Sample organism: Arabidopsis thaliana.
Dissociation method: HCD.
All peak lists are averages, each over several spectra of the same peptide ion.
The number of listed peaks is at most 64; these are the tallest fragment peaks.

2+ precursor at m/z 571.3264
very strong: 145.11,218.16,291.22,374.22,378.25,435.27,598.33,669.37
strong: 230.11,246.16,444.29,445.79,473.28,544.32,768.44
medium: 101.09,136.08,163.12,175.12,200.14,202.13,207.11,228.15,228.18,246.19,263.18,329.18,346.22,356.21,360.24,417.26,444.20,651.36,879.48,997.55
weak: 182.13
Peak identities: immonium Y (136.08) | intact tag (145.11) | a1 (218.16) | b1 (246.16) | y1 (291.22) | a2 (346.22) | b2-H2O (356.21) | y2-H2O (360.24) | b2 (374.22) | y2 (378.25) | y3-H2O (417.26) | y3 (435.27) | b3 (473.28) | b4 (544.32) | y4 (598.33) | y5-H2O (651.36) | y5 (669.37) | y6 (768.44) | y7-NH3 (879.48)
Match: (+144.10)-TQVAYGSK(+144.10)
Estimated confidence: 0.99
Next best: n/a
PTMs: an iTRAQ 4-plex tag on the N-terminus and an iTRAQ 4-plex tag on K8
Calculated monoisotopic mass: 1140.6383 Da
Intensity explained: 80%
Bonds covered: 7 of 7
Protein: Sedoheptulose-1,7-bisphosphatase, chloroplastic (At3g55800, P46283)
Species: Arabidopsis thaliana